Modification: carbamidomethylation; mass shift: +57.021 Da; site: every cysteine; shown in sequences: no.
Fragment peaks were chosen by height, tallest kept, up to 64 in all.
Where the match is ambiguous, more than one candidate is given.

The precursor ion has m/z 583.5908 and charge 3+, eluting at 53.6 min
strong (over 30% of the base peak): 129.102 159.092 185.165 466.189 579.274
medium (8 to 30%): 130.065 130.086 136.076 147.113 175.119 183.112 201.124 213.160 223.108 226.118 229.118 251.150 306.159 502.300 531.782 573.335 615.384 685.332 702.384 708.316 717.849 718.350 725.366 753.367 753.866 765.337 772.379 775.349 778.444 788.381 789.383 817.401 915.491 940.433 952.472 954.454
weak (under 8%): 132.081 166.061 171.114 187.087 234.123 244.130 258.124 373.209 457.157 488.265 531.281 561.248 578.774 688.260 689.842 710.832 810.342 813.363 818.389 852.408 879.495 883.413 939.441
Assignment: IDKPDEDGNGELCMR
ID confidence: 99%
Also possible: none found
Calculated monoisotopic mass: 1747.7505 Da
Share of listed intensity explained: 24%
Bond coverage: 8 of 14
Source protein: long-chain-fatty-acid--CoA ligase (NEMVEDRAFT_v1g231022, A7SW65)
Neutral mass: 1747.751 Da
Order taken from the database: I1-D2, K3-D7, G8-N9
Assigned peaks:
* 175.119 = y1
* 306.159 = y2
* 466.189 = y3
* 579.274 = y4
* 708.316 = y5
* 765.337 = y6
* 229.118 = b2
* 813.363 = b7
* 688.260 = y12-NH3^2
* 201.124 = a2
* 457.157 = int PDED

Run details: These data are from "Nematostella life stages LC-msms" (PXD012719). Organism(s): Nematostella vectensis. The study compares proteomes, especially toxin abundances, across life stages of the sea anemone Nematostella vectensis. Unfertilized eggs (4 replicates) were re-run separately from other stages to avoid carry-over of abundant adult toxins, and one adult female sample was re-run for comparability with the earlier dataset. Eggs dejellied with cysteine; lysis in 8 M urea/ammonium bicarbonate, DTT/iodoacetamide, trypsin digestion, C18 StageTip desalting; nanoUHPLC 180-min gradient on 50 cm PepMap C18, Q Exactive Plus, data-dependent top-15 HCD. The peptides come from proteins digested with trypsin. Fragmentation technique: HCD.